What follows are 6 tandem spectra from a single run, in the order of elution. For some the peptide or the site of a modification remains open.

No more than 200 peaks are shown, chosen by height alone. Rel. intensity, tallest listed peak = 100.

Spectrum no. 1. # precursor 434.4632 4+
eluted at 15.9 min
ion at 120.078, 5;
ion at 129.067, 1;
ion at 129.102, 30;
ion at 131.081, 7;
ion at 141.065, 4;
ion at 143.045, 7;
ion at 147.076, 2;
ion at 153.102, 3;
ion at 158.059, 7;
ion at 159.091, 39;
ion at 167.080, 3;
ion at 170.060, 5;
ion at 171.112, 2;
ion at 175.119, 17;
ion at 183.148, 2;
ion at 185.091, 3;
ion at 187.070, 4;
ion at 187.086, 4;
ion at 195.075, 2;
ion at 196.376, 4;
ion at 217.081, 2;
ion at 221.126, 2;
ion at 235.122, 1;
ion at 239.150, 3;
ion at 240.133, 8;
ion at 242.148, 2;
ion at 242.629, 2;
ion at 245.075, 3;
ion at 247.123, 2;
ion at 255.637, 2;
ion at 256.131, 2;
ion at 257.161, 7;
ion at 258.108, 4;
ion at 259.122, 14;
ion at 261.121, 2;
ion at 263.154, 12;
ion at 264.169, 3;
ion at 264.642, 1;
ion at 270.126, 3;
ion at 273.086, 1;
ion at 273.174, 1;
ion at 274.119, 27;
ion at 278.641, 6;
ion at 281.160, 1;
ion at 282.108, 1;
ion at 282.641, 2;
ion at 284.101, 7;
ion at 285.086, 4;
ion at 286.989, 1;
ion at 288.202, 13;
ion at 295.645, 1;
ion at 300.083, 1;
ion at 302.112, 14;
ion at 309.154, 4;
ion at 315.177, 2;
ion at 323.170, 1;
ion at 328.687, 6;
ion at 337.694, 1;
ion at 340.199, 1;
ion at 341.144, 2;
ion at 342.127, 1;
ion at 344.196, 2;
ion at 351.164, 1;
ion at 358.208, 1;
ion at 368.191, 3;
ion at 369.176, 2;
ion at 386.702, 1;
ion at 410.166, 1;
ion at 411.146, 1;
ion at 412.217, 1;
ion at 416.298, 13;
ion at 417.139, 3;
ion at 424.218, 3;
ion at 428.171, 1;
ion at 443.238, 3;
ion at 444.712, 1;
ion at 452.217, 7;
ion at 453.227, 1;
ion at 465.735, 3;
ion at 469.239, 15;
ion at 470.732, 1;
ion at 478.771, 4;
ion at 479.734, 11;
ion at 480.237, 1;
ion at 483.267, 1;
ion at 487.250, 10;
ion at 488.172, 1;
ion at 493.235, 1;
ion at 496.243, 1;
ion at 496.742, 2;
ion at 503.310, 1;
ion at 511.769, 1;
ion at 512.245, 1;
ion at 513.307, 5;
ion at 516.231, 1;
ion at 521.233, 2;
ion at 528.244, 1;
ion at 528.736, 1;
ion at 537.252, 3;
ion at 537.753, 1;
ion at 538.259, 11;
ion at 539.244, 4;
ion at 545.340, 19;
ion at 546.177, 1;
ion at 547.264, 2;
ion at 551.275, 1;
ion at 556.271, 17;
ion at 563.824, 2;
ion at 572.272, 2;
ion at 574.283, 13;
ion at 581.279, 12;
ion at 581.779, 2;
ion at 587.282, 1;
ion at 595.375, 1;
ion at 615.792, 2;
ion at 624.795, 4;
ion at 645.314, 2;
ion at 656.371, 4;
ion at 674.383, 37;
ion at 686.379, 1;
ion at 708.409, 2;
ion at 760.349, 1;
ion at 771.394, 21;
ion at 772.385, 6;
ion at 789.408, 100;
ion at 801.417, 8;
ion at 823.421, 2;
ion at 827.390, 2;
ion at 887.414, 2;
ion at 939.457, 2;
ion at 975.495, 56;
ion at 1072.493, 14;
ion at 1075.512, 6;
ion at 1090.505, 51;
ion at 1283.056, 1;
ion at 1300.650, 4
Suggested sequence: KQETSADWDEEKLR
P(correct): 0.99
Could also be: none found
Chemical formula: C73H115N21O28
Monoisotopic mass: 1733.8220 Da
Annotated peaks:
789.408 y6+
975.495 y7+
1090.505 y8+
159.091 imm W
674.383 y5+
274.119 int(DW-CO)
771.394 y6-H2O+
545.340 y4+
175.119 y1+
556.271 b5-H2O+
469.239 b4-H2O+
302.112 int(DW)
416.298 y3+
574.283 b5+
288.202 y2+
581.279 y9++
479.734 y7-NH3++
487.250 b4+
240.133 b2-NH3+
257.161 b2+
772.385 y6-NH3+
328.687 y5-H2O++
278.641 b5-H2O++
120.078 b2-H2O++
656.371 y5-H2O+
187.070 int(AD)
624.795 y10++
258.108 int(QE)
368.191 b3-H2O+
264.169 y4-H2O++
417.139 int(DWD)
185.091 b3-NH3++
239.150 b2-H2O+
537.252 y8-NH3++
245.075 int(DE)
581.779 y9++ iso1
572.272 y9-H2O++
217.081 int(DE-CO)
369.176 b3-NH3+
645.314 b6+
615.792 y10-H2O++
358.208 a3+
235.122 b4-H2O++
337.694 y5++
760.349 b7+
480.237 y7-NH3++ iso1
273.174 y4++
537.753 y8-NH3++ iso1

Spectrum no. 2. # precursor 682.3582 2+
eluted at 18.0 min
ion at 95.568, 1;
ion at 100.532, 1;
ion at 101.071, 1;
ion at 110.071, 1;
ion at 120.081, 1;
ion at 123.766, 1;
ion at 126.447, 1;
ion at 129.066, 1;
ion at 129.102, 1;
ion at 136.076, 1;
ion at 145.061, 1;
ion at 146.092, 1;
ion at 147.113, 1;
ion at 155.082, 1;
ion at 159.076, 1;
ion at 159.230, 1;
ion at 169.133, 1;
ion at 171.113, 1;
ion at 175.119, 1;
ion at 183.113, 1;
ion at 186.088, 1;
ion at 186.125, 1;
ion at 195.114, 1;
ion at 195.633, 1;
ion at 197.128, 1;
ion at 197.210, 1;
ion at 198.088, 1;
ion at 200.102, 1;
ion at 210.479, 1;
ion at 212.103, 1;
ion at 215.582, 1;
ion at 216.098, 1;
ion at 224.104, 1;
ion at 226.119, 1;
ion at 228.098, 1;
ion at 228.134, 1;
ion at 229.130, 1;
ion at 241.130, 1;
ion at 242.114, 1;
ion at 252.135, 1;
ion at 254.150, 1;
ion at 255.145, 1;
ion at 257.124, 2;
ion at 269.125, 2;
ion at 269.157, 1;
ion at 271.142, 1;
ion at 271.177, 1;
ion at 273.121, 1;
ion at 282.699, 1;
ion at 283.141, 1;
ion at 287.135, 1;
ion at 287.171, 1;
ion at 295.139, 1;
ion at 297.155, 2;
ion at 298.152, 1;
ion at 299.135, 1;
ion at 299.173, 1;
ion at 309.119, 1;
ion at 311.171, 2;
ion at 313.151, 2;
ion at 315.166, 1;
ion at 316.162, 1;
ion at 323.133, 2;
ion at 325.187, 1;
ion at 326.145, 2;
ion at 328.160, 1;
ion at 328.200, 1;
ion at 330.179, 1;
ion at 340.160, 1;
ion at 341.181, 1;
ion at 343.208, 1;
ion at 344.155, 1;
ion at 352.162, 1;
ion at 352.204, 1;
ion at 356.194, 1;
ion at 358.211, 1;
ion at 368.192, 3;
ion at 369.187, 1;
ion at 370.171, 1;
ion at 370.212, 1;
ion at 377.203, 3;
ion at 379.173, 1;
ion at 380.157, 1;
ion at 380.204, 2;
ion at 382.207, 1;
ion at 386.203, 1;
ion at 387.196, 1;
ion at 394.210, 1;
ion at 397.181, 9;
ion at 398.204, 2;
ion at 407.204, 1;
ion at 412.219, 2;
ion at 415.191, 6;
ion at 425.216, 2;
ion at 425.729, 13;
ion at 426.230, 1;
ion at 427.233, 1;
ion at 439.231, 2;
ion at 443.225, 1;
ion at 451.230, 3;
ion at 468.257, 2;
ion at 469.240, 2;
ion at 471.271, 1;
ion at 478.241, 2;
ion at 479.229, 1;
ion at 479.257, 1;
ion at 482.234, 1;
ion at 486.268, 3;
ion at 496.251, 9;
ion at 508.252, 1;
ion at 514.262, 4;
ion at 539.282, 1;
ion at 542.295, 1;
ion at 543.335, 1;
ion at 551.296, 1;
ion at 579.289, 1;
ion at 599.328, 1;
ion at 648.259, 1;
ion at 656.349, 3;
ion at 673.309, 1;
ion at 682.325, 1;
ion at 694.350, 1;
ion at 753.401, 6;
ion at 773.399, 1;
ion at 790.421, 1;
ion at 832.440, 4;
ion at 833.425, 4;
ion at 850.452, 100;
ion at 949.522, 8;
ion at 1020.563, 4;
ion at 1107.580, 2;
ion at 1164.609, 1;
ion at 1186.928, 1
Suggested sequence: GAAGSAVPPGGAQAPR
P(correct): 0.90
Could also be: none found
Chemical formula: C57H94N20O19
Monoisotopic mass: 1362.7004 Da
Annotated peaks:
850.452 y9+
425.729 y9++
496.251 b7-H2O+
397.181 b6-H2O+
949.522 y10+
753.401 y8+
415.191 b6+
1020.563 y11+
514.262 b7+
833.425 y9-NH3+
368.192 int(AQAP)
486.268 a7+
656.349 y7+
377.203 y8++
297.155 int(QAP)
257.124 b4+
326.145 b5-H2O+
1107.580 y12+
198.088 int(AGS-H2O)
287.135 int(AAGS)
344.155 b5+
387.196 a6+
216.098 int(AGS)
200.102 b3+
129.066 b2+
315.166 int(GSAV)
155.082 int(PG)
426.230 y9++ iso1
508.252 int(PPGGAQ)
101.071 a2+
1164.609 y13+
175.119 y1+
186.088 int(GGA)
171.113 int(AV)
283.141 int(PGGA)
212.103 int(PGG)
195.114 int(PP)
252.135 int(PPG)
343.208 y3+
197.128 int(VP)
316.162 a5+
599.328 y6+
229.130 a4+
145.061 int(GS)
328.160 int(GAQA)
471.271 y4+
482.234 int(PGGAQA)
542.295 y5+
159.076 int(SA)
169.133 int(VP-CO)
255.145 y2-NH3+

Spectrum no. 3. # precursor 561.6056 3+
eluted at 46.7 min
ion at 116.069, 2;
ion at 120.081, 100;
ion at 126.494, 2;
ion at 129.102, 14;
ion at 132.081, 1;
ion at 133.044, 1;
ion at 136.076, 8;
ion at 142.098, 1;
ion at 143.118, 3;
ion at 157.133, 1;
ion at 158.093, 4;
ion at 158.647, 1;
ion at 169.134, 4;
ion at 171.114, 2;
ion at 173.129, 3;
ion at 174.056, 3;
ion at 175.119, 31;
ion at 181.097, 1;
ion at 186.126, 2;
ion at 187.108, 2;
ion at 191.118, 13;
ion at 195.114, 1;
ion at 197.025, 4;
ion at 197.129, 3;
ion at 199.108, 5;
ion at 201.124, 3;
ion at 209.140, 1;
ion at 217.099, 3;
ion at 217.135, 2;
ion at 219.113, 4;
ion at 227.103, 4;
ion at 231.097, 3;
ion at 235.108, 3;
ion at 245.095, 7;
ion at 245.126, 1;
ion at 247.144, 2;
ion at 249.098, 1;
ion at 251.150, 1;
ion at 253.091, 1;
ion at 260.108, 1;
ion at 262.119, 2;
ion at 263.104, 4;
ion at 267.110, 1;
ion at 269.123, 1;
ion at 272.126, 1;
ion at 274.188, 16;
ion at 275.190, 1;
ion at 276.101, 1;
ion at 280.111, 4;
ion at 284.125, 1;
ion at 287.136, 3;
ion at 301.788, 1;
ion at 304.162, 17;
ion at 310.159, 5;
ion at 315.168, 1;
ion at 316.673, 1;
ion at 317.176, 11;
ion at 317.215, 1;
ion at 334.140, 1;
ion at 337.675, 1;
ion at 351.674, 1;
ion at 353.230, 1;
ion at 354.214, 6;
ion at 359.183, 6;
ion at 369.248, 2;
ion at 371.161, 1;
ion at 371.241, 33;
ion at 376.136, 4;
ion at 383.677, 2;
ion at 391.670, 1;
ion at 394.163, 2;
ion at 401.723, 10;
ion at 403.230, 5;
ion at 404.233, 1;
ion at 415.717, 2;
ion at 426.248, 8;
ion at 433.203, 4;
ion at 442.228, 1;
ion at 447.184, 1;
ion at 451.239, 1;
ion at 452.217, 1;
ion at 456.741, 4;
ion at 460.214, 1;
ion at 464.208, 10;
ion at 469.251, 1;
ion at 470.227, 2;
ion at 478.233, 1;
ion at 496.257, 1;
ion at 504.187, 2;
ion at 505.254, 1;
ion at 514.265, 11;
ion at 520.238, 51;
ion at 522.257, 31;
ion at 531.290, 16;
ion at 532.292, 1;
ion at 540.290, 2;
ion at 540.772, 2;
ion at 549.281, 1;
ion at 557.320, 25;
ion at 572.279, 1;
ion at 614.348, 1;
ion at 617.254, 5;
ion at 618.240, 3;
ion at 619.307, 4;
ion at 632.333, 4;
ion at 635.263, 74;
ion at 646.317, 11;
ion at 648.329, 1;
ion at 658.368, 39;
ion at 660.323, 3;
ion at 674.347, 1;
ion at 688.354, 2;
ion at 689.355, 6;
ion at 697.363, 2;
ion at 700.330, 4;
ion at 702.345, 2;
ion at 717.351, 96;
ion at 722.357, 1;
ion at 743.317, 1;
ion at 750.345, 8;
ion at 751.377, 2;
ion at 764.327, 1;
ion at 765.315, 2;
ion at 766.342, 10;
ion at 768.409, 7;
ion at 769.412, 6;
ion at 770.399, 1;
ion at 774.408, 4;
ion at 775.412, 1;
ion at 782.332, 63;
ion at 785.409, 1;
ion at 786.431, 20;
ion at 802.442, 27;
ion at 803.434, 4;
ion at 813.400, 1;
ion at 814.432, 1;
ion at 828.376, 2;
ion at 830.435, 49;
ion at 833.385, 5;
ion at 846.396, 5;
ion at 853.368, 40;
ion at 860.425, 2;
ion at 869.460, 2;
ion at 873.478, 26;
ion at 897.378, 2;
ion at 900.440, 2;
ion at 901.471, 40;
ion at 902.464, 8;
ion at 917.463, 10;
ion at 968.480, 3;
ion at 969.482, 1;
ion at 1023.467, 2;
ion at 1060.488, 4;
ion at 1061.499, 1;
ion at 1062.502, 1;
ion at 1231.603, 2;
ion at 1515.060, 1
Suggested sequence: C[Carbamidomethyl]FRPVGLAFDSEER
P(correct): 0.99
Could also be: none found
Chemical formula: C73H111N21O23S
Monoisotopic mass: 1681.7882 Da
Annotated peaks:
120.081 imm F
717.351 b6+
635.263 y5+
782.332 y6+
520.238 y4+
830.435 b7+
901.471 b8+
853.368 y7+
175.119 y1+
802.442 a7+
873.478 a8+
304.162 y2+
191.118 int(AF-CO)
464.208 b3+
689.355 a6+
359.183 b6++
617.254 y5-H2O+
280.111 a2+
158.093 y1-NH3+
433.203 y3+
219.113 int(AF)
632.333 a5+
700.330 b6-NH3+
169.134 int(PV-CO)
263.104 int(FD)
618.240 y5-NH3+
235.108 int(FD-CO)
143.118 int(GL-CO)
197.129 int(PV)
287.136 y2-NH3+
660.323 b5+
415.717 b7++
1023.467 y9+
171.114 int(GL)
688.354 y12++
813.400 b7-NH3+
391.670 y6++
764.327 y6-H2O+
451.239 b8++
353.230 int(RPV)
447.184 b3-NH3+
334.140 int(AFD)
272.126 b4-H2O++
133.044 a1+
Likely interfering peptide: KTEYPM[Oxidation]MQTWPVR [z=3] - y2+ 274.188, y3+ 371.241, b4+ 522.257, y4+ 557.320, b5+ 619.307, y5+ 658.368, b6+ 766.342, y6+ 786.431, y7+ 917.463

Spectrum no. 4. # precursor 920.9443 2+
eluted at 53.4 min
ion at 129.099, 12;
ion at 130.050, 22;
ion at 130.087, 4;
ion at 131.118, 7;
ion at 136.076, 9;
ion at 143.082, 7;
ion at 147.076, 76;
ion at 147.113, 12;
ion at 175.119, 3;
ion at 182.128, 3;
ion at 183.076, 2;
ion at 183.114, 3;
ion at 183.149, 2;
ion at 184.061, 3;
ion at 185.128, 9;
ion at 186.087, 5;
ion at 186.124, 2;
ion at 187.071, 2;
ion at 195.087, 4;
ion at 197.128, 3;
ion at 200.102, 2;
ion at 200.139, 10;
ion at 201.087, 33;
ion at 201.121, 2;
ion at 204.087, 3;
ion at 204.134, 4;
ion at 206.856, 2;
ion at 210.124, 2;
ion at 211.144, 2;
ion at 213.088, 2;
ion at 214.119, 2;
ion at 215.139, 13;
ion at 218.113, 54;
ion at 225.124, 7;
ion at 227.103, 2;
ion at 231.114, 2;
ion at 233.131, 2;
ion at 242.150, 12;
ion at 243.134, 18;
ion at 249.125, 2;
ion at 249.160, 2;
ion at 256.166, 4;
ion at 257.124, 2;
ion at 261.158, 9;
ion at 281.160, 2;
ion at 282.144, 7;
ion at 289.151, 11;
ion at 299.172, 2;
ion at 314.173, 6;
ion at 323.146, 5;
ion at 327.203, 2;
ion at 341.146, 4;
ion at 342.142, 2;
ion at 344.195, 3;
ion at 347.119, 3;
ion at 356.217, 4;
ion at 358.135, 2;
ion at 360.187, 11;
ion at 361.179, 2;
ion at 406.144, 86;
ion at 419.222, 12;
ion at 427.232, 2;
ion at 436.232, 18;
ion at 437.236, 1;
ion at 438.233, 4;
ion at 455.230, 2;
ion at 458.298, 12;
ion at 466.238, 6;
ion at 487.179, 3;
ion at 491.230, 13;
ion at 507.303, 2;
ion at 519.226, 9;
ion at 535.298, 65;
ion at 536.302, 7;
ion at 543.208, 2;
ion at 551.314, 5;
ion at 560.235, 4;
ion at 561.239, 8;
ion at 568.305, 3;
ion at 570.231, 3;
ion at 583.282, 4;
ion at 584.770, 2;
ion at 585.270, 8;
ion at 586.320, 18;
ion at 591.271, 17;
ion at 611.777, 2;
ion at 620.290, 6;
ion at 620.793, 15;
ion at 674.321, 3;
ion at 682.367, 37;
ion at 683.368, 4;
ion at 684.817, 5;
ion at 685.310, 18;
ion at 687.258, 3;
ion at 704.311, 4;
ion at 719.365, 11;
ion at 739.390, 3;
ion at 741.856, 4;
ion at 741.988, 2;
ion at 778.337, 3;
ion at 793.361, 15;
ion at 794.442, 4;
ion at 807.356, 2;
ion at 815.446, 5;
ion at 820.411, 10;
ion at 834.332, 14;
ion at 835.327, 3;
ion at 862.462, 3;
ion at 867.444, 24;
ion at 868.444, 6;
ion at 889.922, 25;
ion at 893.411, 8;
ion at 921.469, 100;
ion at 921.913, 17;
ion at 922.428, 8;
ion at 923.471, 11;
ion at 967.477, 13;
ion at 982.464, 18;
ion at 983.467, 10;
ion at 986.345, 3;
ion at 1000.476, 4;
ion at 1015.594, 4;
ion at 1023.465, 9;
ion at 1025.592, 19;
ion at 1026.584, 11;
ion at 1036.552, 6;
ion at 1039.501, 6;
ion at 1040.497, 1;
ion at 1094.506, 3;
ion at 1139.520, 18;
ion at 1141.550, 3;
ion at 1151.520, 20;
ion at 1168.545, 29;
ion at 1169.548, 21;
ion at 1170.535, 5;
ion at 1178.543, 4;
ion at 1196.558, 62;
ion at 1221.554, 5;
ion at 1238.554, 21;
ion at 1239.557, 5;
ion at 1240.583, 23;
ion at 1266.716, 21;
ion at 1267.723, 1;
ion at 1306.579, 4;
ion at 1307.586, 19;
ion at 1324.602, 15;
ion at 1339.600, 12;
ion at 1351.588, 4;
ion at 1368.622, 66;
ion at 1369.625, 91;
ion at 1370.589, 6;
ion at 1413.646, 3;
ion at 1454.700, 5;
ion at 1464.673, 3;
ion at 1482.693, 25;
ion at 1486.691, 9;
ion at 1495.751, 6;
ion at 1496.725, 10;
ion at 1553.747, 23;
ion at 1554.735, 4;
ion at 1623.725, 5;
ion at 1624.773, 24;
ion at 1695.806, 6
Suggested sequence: HGQLVFGQDGEAEIAAAQ
P(correct): 0.99
Could also be: none found
Chemical formula: C79H121N23O28
Monoisotopic mass: 1839.8751 Da
Annotated peaks:
1369.625 b13+ iso1
147.076 y1+
1368.622 b13+
535.298 b5+
218.113 y2+
682.367 b6+
201.087 y2-NH3+
1168.545 b11+
867.444 b8+
130.050 y1-NH3+
1169.548 b11+ iso1
1151.520 b11-NH3+
982.464 b9+
436.232 b4+
360.187 y4+
289.151 y3+
983.467 b9+ iso1
536.302 b5+ iso1
1039.501 b10+
868.444 b8+ iso1
314.173 int(AEI)
620.290 b12++
1221.554 b12-H2O+
684.817 b13++
323.146 b3+
1351.588 b13-NH3+
256.166 int(IAA)
683.368 b6+ iso1
1306.579 y13+
195.087 b2+
1464.673 b14-NH3+
739.390 b7+
507.303 a5+
611.777 b12-NH3++
584.770 b11++
358.135 int(GQDG)
299.172 int(GQL)
327.203 int(IAAA)
214.119 int(AAA)
200.102 y2-H2O+
1040.497 b10+ iso1
437.236 b4+ iso1

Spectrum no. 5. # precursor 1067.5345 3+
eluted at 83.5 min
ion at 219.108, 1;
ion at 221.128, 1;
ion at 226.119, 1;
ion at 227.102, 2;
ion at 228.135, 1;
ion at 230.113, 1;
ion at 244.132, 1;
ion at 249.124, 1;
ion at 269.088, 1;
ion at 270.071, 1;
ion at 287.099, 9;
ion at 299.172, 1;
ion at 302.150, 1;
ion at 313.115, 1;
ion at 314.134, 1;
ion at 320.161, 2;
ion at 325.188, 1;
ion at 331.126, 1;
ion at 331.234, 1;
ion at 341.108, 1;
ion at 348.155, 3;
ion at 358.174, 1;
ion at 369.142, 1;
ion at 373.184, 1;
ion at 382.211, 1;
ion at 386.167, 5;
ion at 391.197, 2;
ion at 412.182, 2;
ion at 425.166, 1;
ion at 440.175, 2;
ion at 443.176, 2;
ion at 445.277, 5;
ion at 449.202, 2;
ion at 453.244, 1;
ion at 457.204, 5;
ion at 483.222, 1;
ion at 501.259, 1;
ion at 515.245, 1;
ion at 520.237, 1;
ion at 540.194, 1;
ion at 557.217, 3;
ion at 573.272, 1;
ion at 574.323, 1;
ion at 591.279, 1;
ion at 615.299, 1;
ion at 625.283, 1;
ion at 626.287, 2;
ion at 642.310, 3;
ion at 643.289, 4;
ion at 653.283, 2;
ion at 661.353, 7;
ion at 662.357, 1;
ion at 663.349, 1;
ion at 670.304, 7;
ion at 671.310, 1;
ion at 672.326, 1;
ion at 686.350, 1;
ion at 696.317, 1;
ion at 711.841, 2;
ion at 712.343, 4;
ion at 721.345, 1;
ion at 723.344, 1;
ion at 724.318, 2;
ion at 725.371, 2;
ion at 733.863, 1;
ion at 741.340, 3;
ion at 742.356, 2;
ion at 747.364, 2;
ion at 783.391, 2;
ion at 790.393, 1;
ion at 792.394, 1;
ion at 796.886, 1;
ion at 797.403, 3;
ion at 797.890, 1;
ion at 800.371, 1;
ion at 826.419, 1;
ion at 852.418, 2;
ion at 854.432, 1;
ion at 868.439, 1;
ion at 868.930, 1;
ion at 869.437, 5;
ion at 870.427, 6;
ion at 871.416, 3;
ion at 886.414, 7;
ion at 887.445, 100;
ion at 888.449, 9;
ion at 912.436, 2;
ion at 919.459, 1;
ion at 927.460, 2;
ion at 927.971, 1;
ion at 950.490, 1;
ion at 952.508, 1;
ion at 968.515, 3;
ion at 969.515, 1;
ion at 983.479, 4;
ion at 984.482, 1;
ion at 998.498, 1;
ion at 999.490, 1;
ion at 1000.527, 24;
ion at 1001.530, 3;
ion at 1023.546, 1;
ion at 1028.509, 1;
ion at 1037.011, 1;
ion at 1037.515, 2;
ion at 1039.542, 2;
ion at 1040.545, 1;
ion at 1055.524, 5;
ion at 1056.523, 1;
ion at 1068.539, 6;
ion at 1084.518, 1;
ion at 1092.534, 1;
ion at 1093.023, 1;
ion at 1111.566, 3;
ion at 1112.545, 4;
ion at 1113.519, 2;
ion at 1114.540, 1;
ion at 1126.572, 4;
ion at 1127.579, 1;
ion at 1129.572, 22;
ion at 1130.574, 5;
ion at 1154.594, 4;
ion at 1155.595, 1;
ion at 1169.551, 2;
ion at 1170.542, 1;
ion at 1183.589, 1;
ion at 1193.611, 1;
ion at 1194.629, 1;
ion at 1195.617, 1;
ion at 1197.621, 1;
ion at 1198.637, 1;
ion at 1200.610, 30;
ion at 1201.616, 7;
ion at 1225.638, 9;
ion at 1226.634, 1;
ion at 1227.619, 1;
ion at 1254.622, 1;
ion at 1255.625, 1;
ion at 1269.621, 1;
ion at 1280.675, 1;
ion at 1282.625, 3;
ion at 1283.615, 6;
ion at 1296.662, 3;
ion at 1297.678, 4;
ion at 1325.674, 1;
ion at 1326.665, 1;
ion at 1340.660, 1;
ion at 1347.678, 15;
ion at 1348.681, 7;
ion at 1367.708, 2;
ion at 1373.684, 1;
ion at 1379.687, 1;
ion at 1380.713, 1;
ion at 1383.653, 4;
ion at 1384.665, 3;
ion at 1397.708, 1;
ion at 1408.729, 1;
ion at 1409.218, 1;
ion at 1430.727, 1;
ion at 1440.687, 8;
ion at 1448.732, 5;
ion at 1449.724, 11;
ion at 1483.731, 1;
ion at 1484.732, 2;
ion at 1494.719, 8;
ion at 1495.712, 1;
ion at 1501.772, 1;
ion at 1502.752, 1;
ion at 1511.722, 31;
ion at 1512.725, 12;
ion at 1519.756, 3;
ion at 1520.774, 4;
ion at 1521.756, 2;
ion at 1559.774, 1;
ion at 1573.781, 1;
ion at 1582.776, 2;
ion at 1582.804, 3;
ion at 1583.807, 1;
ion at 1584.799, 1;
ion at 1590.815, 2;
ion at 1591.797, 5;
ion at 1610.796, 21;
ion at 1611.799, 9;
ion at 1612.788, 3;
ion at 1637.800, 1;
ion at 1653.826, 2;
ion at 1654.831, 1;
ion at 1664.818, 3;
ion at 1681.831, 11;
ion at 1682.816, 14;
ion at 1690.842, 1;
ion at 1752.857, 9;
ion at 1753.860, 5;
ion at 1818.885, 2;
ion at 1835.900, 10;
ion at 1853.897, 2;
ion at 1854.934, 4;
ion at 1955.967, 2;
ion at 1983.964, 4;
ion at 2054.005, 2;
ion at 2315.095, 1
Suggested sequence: NGDVAWSRPEGLTGAVAATFAEIPESENLAK
P(correct): 0.99
Could also be: none found
Chemical formula: C140H218N38O48
Monoisotopic mass: 3199.5786 Da
Annotated peaks:
887.445 y8+
1511.722 b15+
1200.610 y11+
1000.527 y9+
1129.572 y10+
1610.796 b16+
1347.678 y12+
1512.725 b15+ iso1
1681.831 b17+
1835.900 b19-H2O+
888.449 y8+ iso1
287.099 b3+
1752.857 b18+
1611.799 b16+ iso1
1440.687 b14+
1494.719 b15-NH3+
661.353 y6+
670.304 int(PESENL)
1348.681 y12+ iso1
1201.616 y11+ iso1
886.414 b8+
870.427 y8-NH3+
1448.732 y13+
869.437 y8-H2O+
445.277 y4+
1753.860 b18+ iso1
1130.574 y10+ iso1
457.204 b5+
386.167 b4+
1983.964 b20-NH3+
712.343 b14-NH3++
1112.545 y10-NH3+
643.289 b6+
1383.653 b13+
983.479 b9+
1282.625 b12+
1384.665 b13+ iso1
557.217 int(PESEN)
1664.818 b17-NH3+
1582.804 a16+
1001.530 y9+ iso1
1111.566 y10-H2O+
1519.756 y14+
348.155 int(FAE)
1653.826 a17+
440.175 b5-NH3+
320.161 int(ATF)
1590.815 y15+
443.176 int(PESE)
2054.005 b21-H2O+
927.460 b19++
1853.897 b19+
449.202 int(TFAE)
711.841 b14-H2O++
227.102 int(PE)
747.364 b15-H2O++
391.197 int(AATF)
1169.551 b11+
1573.781 y15-NH3+
302.150 int(ATF-H2O)
249.124 int(TF)
1227.619 y24-NH3++
1483.731 b29-NH3++
790.393 y7+
1502.752 y14-NH3+
228.135 int(NL)
313.115 int(SEN-H2O)
314.134 int(PES)
1254.622 a12+
984.482 b9+ iso1
226.119 int(AAT-H2O)
1583.807 a16+ iso1
574.323 y5+
230.113 int(TGA)
671.310 int(PESENL) iso1
1430.727 y13-H2O+
221.128 int(TF-CO)
331.234 y3+
244.132 int(AAT)
358.174 a4+
662.357 y6+ iso1
1183.589 y11-NH3+
1654.831 a17+ iso1
1501.772 y14-H2O+
270.071 b3-NH3+
1584.799 a16+ iso2
299.172 int(NLA)
1255.625 a12+ iso1
501.259 int(AWSR)
331.126 int(SEN)
369.142 b4-NH3+
796.886 b16-H2O++
269.088 b3-H2O+
1092.534 b22-NH3++
1495.712 b15-NH3+ iso1

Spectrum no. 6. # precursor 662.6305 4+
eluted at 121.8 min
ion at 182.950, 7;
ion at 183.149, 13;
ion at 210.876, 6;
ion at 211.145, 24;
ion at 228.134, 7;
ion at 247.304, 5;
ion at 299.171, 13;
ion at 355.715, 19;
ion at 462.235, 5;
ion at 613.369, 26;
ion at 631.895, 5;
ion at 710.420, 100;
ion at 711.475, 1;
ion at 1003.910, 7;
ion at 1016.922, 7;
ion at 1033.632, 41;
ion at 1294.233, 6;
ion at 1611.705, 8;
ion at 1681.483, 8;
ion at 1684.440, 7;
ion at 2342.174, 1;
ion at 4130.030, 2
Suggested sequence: INALYGTIPTIENLTPLLPPLLDR
P(correct): 0.60
Could also be: anything else, 0.40
Annotated peaks:
710.420 y6+
1033.632 y9+
613.369 y5+
211.145 int(IP)
355.715 y6++
183.149 int(IP-CO)
299.171 b3+
228.134 b2+
462.235 int(NALY)

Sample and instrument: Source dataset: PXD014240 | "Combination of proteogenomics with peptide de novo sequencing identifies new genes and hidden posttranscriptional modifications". Organism: Sordaria macrospora. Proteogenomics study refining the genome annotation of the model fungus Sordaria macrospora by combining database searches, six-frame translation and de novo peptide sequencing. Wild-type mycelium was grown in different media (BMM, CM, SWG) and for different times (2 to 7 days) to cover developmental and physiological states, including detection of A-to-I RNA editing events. Experimental condition: strain: R19027 (wild type); genotype: wild type; genome: PRJNA391581; material: mycelium; time: 7 days; medium: BMM liquid medium; method: trypsin digestion, pH 8. Proteins were cut into peptides with trypsin.